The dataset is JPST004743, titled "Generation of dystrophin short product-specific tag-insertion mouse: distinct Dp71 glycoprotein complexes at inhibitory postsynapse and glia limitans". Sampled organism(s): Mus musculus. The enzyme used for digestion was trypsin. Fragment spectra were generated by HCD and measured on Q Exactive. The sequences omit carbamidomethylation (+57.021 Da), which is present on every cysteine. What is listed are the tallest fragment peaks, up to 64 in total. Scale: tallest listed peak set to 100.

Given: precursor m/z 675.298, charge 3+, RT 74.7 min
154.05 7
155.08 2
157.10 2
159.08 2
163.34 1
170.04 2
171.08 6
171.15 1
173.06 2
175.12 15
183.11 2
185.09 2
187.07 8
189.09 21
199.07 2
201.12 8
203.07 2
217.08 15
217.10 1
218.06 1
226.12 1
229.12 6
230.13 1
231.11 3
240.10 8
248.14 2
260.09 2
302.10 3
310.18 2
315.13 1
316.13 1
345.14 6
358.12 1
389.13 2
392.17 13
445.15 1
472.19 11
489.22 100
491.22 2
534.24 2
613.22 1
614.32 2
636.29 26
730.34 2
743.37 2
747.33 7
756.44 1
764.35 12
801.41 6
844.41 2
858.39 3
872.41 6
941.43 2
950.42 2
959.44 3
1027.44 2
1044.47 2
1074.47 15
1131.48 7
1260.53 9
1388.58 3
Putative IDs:
#1 SEQLREESDGEQFPGCR (99%)
Mods: only the fixed ones | Chemical formula: C81H126N26O33S | Intensity explained: 79% | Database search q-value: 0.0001 | Precursor neutral mass: 2022.872 Da | Residues the ladder does not order: S1-E2, L4-R5, G15-C16
Assignments: y1 (175.12), y3 (392.17), y4 (489.22), y5 (636.29), y6 (764.35), y8 (950.42), b2 (217.08), b3 (345.14), b5 (614.32), b6 (743.37), b7 (872.41), b8 (959.44), b9 (1074.47), b10 (1131.48), b11 (1260.53), b12 (1388.58), y4-17 (472.19), y6-17 (747.33), b2-18 (199.07), b8-18 (941.43), a2 (189.09), a7 (844.41), int PG (155.08), int GE-28 (159.08), int DG (173.06), int GE (187.07), int SD (203.07), int GC (218.06), int SDG (260.09), int DGE (302.10), int ESDG (389.13)